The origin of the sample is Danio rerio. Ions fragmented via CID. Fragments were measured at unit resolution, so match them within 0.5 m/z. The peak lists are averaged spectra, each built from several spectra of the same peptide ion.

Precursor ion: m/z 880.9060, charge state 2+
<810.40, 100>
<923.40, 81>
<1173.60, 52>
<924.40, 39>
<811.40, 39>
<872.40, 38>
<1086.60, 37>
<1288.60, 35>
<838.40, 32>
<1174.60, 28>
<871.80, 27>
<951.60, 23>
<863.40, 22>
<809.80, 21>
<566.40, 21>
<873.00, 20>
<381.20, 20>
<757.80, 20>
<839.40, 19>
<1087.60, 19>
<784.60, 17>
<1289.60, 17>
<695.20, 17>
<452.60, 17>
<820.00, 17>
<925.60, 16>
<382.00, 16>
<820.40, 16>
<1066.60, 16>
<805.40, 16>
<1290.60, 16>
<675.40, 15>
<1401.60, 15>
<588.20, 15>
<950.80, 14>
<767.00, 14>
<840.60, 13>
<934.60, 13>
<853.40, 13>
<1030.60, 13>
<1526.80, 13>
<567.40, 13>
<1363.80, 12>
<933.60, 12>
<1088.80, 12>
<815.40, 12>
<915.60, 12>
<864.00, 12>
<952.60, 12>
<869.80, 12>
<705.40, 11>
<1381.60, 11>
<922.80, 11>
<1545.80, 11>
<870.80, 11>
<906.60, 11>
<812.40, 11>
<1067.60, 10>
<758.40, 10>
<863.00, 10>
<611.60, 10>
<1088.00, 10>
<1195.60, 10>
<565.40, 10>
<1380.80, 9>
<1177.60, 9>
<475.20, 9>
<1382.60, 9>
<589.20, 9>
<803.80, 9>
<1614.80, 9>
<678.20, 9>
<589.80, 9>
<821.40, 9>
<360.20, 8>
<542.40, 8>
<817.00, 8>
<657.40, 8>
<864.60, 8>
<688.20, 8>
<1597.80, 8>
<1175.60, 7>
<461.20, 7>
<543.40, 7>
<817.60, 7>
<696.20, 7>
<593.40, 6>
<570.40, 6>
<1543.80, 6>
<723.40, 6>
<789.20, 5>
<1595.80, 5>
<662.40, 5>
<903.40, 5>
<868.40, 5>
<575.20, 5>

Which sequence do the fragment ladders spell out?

At charge 2+, a precursor m/z of 880.9060 gives a neutral mass of 1759.797 Da.

The y ions, taken from the C-terminus, build up from water plus a proton (19.018):
y ion 381.20: +362.18 = a stretch of undetermined residues
y ion 566.40: +185.20 = a gap (could be A + N, or G + K/Q, in either order)
y ion 695.20: +128.80 = E
y ion 810.40: +115.20 = D
y ion 923.40: +113.00 = L/I
y ion 1086.60: +163.20 = Y
y ion 1173.60: +87.00 = S
y ion 1288.60: +115.00 = D
y ion 1401.60: +113.00 = L/I
Mass difference, last y ion to MH+: 359.20 = a stretch of undetermined residues

Starting from a proton (1.007), the b series reads from the N-terminus:
b ion 360.20: +359.19 = a stretch of undetermined residues
b ion 588.20: +228.00 = a gap (could be D + L/I, or E + V, or M + P, or N + N, in either order)
b ion 675.40: +87.20 = S
b ion 838.40: +163.00 = Y
b ion 951.60: +113.20 = L/I
b ion 1066.60: +115.00 = D
b ion 1195.60: +129.00 = E
b ion 1380.80: +185.20 = a gap (could be A + N, or G + K/Q, in either order)
b ion 1543.80: +163.00 = Y
b ion 1614.80: +71.00 = A
Mass difference, last b ion to MH+ minus H2O: 127.99 = K/Q

Result: [gap 359.19]LDSYLDE[gap 185.20]YA(K/Q), incomplete where a mass is shown. I and L are not distinguished.

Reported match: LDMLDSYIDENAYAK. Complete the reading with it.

The gap of 359.19 is LDM, calculated 359.151.
The gap of 185.20 is NA, calculated 185.080.
Whole peptide: calculated 1759.797 Da, measured 1759.797.

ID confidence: 0.99
Assignments: 360.20 is b3 | 381.20 is y3 | 566.40 is y5 | 570.40 is b5-H2O | 588.20 is b5 | 657.40 is b6-H2O | 675.40 is b6 | 695.20 is y6 | 696.20 is y6 M+1 | 767.00 is y13^2 | 810.40 is y7 | 811.40 is y7 M+1 | 820.40 is b7-H2O | 821.40 is b7-H2O M+1 | 838.40 is b7 | 839.40 is b7 M+1 | 872.40 is p-H2O^2 | 923.40 is y8 | 924.40 is y8 M+1 | 933.60 is b8-H2O | 951.60 is b8 | 952.60 is b8 M+1 | 1066.60 is b9 | 1067.60 is b9 M+1 | 1086.60 is y9 | 1087.60 is y9 M+1 | 1173.60 is y10 | 1174.60 is y10 M+1 | 1177.60 is b10-H2O | 1195.60 is b10 | 1288.60 is y11 | 1289.60 is y11 M+1 | 1380.80 is b12 | 1401.60 is y12 | 1543.80 is b13 | 1597.80 is b14-NH3 | 1614.80 is b14